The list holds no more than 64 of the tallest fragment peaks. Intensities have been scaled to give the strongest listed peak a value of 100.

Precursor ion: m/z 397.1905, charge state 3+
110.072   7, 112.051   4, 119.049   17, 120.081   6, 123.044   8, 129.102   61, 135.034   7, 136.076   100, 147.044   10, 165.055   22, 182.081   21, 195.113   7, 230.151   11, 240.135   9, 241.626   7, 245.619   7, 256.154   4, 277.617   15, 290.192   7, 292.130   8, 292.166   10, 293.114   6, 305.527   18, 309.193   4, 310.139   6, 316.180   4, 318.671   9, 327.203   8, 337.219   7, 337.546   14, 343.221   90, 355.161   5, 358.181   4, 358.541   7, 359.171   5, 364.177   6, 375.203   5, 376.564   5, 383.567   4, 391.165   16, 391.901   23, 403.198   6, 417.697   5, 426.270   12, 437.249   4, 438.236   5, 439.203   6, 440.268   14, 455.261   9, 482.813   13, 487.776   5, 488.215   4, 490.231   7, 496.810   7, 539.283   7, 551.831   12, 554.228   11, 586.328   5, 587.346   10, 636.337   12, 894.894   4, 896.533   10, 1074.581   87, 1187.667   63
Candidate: YKM(ox)DPTKQY (prob. 99%)
Chemical formula: C53H80N12O17S
Monoisotopic mass: 1188.5485 Da
Mass error: +1.0 ppm
Share of listed intensity explained: 30%
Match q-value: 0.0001
Observed mass: 1188.550 Da
Order not fixed by the main ion series: Y1-K2
Fragment ions:
110.072   7 <?>, 112.051   4 <?>, 119.049   17 <?>, 120.081   6 <?>, 123.044   8 <?>, 129.102   61 <?>, 135.034   7 <?>, 136.076   100 <imm Y>, 147.044   10 <?>, 165.055   22 <?>, 182.081   21 <y1>, 195.113   7 <?>, 230.151   11 <?>, 240.135   9 <?>, 241.626   7 <?>, 245.619   7 <?>, 256.154   4 <?>, 277.617   15 <b4++>, 290.192   7 <?>, 292.130   8 <y2-H2O>, 292.166   10 <b2>, 293.114   6 <y2-NH3>, 305.527   18 <?>, 309.193   4 <int PTK-H2O>, 310.139   6 <y2>, 316.180   4 <?>, 318.671   9 <y5++>, 327.203   8 <int PTK>, 337.219   7 <?>, 337.546   14 <?>, 343.221   90 <?>, 355.161   5 <?>, 358.181   4 <?>, 358.541   7 <?>, 359.171   5 <?>, 364.177   6 <?>, 375.203   5 <b3-CH4SO>, 376.564   5 <?>, 383.567   4 <?>, 391.165   16 <int KM(ox)D>, 391.901   23 <?>, 403.198   6 <?>, 417.697   5 <?>, 426.270   12 <?>, 437.249   4 <?>, 438.236   5 <y3>, 439.203   6 <b3>, 440.268   14 <?>, 455.261   9 <int PTKQ>, 482.813   13 <?>, 487.776   5 <?>, 488.215   4 <int KM(ox)DP>, 490.231   7 <b4-CH4SO>, 496.810   7 <?>, 539.283   7 <y4>, 551.831   12 <?>, 554.228   11 <b4>, 586.328   5 <?>, 587.346   10 <?>, 636.337   12 <y5>, 894.894   4 <?>, 896.533   10 <?>, 1074.581   87 <?>, 1187.667   63 <?>

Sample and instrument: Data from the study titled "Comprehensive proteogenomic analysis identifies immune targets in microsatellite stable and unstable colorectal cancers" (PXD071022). Source species: Homo sapiens. Conditions of this sample: material: primary tumor tissue (colon); clinical group: colorectal adenocarcinoma; extract: HLA class I peptides (W6/32 immunoprecipitation). Data were acquired on peptides that had not been treated with a protease. The instrument in this experiment was Orbitrap Ascend.